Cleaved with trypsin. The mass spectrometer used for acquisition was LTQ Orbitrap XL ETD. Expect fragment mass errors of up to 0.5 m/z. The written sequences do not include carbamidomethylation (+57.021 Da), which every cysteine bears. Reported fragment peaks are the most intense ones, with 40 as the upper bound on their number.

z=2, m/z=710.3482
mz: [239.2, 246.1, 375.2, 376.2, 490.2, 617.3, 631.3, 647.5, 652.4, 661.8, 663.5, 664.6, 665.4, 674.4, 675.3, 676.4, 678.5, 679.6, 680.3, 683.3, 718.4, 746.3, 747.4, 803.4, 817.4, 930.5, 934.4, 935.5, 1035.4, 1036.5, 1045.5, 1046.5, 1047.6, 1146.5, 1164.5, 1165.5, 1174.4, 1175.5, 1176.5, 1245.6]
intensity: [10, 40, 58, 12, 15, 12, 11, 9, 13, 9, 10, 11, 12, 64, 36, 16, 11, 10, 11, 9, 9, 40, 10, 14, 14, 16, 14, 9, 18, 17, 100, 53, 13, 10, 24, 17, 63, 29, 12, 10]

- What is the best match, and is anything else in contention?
  VRETMEALDEAR
ID confidence: high

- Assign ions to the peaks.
  1045.5 b9 | 674.4 y6 | 1174.4 b10 | 375.2 y3 | 1046.5 b9 isotope | 246.1 y2 | 746.3 b6 | 675.3 y6 isotope | 1175.5 b10 isotope | 1164.5 y10 | 1035.4 y9 | 1165.5 y10 isotope | 930.5 b8 | 490.2 y4 | 934.4 y8 | 817.4 b7 | 803.4 y7 | 617.3 b5 | 376.2 y3 isotope | 1245.6 b11 | 747.4 b6 isotope | 1146.5 y10-18 or a10 | 239.2 b2-17 | 935.5 y8 isotope | 718.4 a6